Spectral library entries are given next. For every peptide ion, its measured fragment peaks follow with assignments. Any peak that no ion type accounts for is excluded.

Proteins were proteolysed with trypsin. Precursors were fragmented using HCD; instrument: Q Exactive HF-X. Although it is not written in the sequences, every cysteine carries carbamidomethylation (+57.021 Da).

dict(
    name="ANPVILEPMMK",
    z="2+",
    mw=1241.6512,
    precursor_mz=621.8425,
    data=[
    (102.057, 9, "Imm-E"),
    (129.104, 44, "y1-H2O"),
    (130.088, 9, "y1-NH3"),
    (147.115, 22, "y1"),
    (169.063, 14, "b2-NH3"),
    (186.090, 31, "b2"),
    (278.157, 11, "y2"),
    (283.144, 15, "b3"),
    (310.216, 21, "internal PVI"),
    (365.186, 8, "b4-NH3"),
    (382.213, 12, "b4"),
    (506.258, 78, "y4"),
    (529.299, 35, "y9++"),
    (552.348, 7, "internal PVILE"),
    (617.287, 12, "y5-H2O"),
    (635.297, 19, "y5"),
    (748.383, 47, "y6"),
    (861.468, 100, "y7"),
    (960.537, 27, "y8"),
    (1057.592, 23, "y9")
]
)
Chance of being right: 99%